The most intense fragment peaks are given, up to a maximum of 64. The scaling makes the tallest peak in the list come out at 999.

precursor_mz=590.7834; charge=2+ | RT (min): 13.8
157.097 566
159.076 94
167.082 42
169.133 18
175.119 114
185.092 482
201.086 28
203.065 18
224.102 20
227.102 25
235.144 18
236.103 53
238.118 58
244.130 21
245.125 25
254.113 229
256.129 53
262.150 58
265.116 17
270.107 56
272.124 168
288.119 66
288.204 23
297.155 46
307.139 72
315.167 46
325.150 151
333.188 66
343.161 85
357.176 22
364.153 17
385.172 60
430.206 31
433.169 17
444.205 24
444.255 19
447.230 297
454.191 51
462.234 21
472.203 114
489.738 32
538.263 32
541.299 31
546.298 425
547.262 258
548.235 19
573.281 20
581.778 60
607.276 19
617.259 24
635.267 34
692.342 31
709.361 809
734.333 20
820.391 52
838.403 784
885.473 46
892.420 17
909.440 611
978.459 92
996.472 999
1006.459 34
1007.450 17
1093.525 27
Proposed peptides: not identified
Neutral mass: 1179.552 Da

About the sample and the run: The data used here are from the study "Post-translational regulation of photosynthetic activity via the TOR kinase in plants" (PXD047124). The sample was sourced from Nicotiana benthamiana. The sample: material: leaf. Protease used: trypsin. Instrument: Q Exactive (fragmentation by HCD).